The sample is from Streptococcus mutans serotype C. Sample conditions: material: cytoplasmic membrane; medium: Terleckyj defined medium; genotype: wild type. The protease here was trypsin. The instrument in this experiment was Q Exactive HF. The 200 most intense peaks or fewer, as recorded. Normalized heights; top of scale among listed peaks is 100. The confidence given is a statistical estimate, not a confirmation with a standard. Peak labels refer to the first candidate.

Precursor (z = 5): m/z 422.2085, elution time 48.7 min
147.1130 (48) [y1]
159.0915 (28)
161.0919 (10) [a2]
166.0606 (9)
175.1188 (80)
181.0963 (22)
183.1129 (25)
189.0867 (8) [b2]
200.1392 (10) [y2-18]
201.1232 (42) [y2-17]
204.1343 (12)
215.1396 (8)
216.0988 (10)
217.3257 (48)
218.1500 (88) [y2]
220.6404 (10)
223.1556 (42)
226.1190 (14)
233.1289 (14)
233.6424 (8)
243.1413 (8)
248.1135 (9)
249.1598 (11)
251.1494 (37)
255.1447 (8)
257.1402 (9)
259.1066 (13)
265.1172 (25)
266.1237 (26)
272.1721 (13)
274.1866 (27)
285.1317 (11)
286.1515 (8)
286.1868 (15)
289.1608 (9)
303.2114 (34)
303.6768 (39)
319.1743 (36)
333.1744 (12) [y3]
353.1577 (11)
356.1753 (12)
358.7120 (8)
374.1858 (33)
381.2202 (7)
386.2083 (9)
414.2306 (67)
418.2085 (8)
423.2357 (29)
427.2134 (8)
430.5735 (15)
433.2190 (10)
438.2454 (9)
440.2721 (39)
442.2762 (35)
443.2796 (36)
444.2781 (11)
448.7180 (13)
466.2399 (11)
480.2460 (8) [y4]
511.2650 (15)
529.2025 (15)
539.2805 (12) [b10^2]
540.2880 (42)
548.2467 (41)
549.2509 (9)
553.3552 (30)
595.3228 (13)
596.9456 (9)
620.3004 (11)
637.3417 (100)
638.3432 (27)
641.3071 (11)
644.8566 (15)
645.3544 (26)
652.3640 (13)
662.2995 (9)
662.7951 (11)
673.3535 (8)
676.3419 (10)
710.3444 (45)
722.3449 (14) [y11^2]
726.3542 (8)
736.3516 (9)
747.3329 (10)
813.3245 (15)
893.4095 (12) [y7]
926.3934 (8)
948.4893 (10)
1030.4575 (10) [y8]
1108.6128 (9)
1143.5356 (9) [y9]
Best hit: TSGAHLPYHIHFHEFDAK (confidence 0.99)
Modified residues: none; Chemical formula: C98H135N27O26; Precursor error: -0.5 ppm; Bonds covered: 9 of 17; Source protein: Ribonuclease Z (rnz, Q8DT90); Residues the ladder does not order: T1-S2, G3-P7, Y8-H9, F12-E14